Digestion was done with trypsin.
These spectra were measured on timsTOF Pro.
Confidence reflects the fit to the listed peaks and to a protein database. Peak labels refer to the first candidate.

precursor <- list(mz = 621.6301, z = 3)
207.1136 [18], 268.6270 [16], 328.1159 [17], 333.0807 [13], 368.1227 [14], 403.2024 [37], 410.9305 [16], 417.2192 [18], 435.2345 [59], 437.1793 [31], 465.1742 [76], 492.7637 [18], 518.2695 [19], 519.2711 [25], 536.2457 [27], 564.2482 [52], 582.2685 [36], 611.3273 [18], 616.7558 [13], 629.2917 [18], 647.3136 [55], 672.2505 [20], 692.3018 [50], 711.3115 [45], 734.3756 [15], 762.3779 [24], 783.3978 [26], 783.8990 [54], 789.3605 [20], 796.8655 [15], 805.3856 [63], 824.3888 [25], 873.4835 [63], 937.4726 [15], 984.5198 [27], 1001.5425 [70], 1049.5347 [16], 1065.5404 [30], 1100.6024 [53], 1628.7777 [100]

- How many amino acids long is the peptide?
  A total of 15 residues.

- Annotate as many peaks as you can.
  435.23 -> y(3) +PYR, 582.27 -> y(4) +M(+15.99), 711.31 -> y(5) +E, 824.39 -> y(6) +L, 937.47 -> y(7) +L, 1065.54 -> y(8) +Q, 1628.78 -> y(13), 518.27 -> y(4)-CH4SO, 647.31 -> y(5)-CH4SO, 873.48 -> y(7)-CH4SO, 1001.54 -> y(8)-CH4SO, 1100.60 -> y(9)-CH4SO, 207.11 -> a(2), 328.12 -> internal PDD, 465.17 -> internal PDDH, 692.30 -> internal PDDHVQ

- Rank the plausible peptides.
  1. SFPDDHVQLLEM(+15.99)PYR [confident]